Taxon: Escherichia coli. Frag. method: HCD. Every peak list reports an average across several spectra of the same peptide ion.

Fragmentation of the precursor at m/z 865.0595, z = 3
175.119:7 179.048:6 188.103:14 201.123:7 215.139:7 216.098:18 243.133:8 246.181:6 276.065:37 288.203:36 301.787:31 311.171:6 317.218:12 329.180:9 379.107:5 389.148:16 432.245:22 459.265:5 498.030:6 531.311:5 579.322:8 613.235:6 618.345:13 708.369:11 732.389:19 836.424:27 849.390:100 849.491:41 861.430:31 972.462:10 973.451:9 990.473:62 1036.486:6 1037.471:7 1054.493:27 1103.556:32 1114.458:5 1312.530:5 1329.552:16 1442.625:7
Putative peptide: NTLLH[Phospho]EQWC[Carbamidomethyl]DLLEENSVDAVK (0.99)
Molecular formula: C108H170N29O41PS
Protein match: DNA-directed RNA polymerase subunit beta' (rpoC, P0A8T7)
Assigned peaks:
y2+ 246.181
y3+ 317.218
y4+ 432.245
y5+ 531.311
y6+ 618.345
y7+ 732.389
y8+ 861.430
y9+ 990.473
y10+ 1103.556
b2+ 216.098
b3+ 329.180
y9-H2O+ 972.462
y9-NH3+ 973.451
b3-H2O+ 311.171
a2+ 188.103
int(C[Carbamidomethyl]DL) 389.148